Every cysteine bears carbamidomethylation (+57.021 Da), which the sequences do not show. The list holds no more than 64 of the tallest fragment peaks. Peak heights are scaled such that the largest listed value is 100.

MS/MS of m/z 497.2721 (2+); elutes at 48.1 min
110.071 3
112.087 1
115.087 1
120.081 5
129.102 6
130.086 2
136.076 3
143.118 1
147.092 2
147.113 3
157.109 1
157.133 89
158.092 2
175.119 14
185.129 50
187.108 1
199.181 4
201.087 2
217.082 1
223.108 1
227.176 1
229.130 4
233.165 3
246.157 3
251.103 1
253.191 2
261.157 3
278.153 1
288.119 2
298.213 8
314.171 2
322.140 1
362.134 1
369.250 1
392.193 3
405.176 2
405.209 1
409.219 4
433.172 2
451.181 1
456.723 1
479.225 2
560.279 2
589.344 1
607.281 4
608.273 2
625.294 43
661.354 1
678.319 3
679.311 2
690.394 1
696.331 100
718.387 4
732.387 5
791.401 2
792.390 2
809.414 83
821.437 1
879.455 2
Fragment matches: 175.119 -> y1; 246.157 -> y2; 409.219 -> y3; 625.294 -> y5; 696.331 -> y6; 809.414 -> y7; 405.209 -> y7++; 185.129 -> b2; 298.213 -> b3; 369.250 -> b4; 157.109 -> y1-H2O; 158.092 -> y1-NH3; 229.130 -> y2-NH3; 392.193 -> y3-NH3; 479.225 -> y4-NH3; 607.281 -> y5-H2O; 608.273 -> y5-NH3; 678.319 -> y6-H2O; 679.311 -> y6-NH3; 791.401 -> y7-H2O; 792.390 -> y7-NH3; 157.133 -> a2; 199.181 -> internal II-CO; 201.087 -> internal AE; 217.082 -> internal ES; 223.108 -> internal SY-CO; 227.176 -> internal II; 251.103 -> internal SY; 288.119 -> internal AES; 314.171 -> internal IAE; 322.140 -> internal SYA; 451.181 -> internal AESY; 112.087 -> immonium R-NH3; 136.076 -> immonium Y
Leading candidate: AIIAESYAR (99%)
Modified residues: none
Elemental formula: C44H72N12O14
Precursor mass error: +0.6 ppm
Bond coverage: 6 of 8
From protein: 3-isopropylmalate dehydratase small subunit (leuD, A0A857DIL5)
Taxon: Dehalobacter restrictus

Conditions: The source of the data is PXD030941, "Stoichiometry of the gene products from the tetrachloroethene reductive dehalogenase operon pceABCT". Material from Dehalobacter restrictus was analysed. Digested with trypsin. Instrument: Orbitrap Exploris 480, HCD.